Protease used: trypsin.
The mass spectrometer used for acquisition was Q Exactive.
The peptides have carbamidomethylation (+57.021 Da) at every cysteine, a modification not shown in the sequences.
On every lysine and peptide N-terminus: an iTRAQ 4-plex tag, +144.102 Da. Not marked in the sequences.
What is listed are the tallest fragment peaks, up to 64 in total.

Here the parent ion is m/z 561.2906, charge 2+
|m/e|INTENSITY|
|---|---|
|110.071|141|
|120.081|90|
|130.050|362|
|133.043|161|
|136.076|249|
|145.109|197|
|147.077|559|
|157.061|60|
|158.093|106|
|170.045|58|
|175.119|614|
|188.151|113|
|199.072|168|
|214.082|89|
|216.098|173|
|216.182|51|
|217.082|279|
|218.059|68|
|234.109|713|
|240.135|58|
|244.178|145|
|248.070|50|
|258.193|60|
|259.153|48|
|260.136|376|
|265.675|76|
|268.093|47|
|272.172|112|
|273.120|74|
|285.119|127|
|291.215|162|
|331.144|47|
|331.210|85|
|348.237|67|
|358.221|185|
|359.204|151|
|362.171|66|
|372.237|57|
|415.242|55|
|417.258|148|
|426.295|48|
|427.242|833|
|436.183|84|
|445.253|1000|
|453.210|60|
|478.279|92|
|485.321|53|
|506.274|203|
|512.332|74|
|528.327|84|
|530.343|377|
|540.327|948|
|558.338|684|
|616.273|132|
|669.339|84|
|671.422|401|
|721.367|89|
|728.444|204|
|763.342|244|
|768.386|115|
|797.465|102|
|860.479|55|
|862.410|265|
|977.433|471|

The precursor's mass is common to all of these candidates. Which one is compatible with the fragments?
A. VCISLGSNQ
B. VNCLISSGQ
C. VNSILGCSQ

Option: C; peptide: VNSILGCSQ.

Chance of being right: 0.99
Peak labels:
130.050,y1-NH3
133.043,imm(C(cam))
145.109,cleaved tag
147.077,y1
216.098,y2-H2O
216.182,a1
217.082,y2-NH3
218.059,GC internal
234.109,y2
244.178,b1
248.070,CS internal
331.144,LGC internal
358.221,b2
417.258,a3
427.242,b3-H2O
445.253,b3
530.343,a4
540.327,b4-H2O
558.338,b4
671.422,b5
728.444,b6